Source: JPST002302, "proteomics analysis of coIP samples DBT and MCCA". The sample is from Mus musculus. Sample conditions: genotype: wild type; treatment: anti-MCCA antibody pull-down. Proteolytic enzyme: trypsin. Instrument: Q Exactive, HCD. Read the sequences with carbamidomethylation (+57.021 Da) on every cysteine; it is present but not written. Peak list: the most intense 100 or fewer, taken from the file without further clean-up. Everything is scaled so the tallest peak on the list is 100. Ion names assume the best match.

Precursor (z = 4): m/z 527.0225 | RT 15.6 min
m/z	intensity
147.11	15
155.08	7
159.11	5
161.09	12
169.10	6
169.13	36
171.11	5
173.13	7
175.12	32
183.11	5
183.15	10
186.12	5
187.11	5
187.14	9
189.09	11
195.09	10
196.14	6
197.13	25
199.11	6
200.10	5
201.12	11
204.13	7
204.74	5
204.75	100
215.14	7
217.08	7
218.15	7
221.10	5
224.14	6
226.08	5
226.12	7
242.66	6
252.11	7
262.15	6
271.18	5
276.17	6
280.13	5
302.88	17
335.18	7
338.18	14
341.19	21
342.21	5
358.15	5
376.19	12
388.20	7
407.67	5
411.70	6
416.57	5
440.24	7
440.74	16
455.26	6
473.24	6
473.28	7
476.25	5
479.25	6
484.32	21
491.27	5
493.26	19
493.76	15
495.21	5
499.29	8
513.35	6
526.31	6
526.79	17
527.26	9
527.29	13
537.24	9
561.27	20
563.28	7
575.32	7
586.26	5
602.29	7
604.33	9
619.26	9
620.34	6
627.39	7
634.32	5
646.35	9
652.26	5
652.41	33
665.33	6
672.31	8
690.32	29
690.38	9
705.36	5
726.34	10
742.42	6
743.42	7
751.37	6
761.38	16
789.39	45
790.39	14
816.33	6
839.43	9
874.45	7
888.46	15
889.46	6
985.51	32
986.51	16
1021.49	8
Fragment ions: y1 +K (147.11), y2 +G (204.13), y3 +H (341.19), y5 +GY (561.27), y6 +E (690.32), y7 +V (789.39), y8 +V (888.46), y9 +P (985.51), y9 2+ (493.26), b2 +ST (189.09), b6 (604.33), b7 +M(+15.99) (751.37), b7 2+ (376.19), b8 2+ +A (411.70), b11 +AAG (1021.49), y2-H2O (186.12), y2-NH3 (187.11), y6-H2O (672.31), a2 (161.09), int(AAG) (200.10), int(GYH) (358.15), y9 2+ M+1 (493.76), y7 M+1 (790.39), y8 M+1 (889.46), y9 M+1 (986.51)
Plausible peptides:
* STSKSIM(+15.99)AAAGVPVVEGYHGK, probability 99%
Modified residues: oxidation on M7
Elemental formula: C91H149N25O30S
Share of listed intensity explained: 31%
Backbone bonds with an ion: 13 of 20
Stretches of unproven order: S1-T2, S3-I6, A9-G11, G17-Y18